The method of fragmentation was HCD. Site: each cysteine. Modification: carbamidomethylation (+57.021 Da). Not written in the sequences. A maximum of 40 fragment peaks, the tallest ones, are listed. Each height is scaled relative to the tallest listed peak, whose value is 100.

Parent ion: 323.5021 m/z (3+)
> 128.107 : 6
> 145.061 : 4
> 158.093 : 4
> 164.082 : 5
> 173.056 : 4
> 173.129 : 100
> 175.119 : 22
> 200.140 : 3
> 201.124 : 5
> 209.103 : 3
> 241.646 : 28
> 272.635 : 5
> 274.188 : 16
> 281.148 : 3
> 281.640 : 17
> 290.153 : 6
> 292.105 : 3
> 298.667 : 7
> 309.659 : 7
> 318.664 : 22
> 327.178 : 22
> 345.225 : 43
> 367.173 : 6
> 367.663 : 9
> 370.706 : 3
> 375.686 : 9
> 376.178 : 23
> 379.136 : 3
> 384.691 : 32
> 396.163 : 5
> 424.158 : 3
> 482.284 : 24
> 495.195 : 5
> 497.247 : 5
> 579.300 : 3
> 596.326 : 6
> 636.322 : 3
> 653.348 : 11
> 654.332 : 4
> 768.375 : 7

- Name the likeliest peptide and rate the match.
  SLN(+0.98)GNHAVR
Conf.: high

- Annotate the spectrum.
  int. N(+0.98)G-CO 145.061; y_1-NH3 158.093; int. N(+0.98)G 173.056; a_2 173.129; y_1 175.119; b_2 201.124; int. HA 209.103; y_4^2 241.646; y_2 274.188; y_5-NH3^2 290.153; y_5^2 298.667; y_6-NH3^2 318.664; y_6^2 327.178; y_3 345.225; y_7-NH3^2 376.178; y_7^2 384.691; int. N(+0.98)GNH 424.158; y_4 482.284; y_5-NH3 579.300; y_5 596.326; y_6-NH3 636.322; y_6 653.348; y_7 768.375

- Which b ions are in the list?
  b2.

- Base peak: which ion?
  At m/z 173.129 the ion is a_2, which denotes the first 2 residues (SL), charge 1+, minus CO.

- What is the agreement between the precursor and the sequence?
  The error is +1.0 ppm relative to the theoretical m/z of 323.5018.

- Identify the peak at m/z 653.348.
  You are looking at y_6 at m/z 653.348, which corresponds to the last 6 residues (GNHAVR), charge 1+.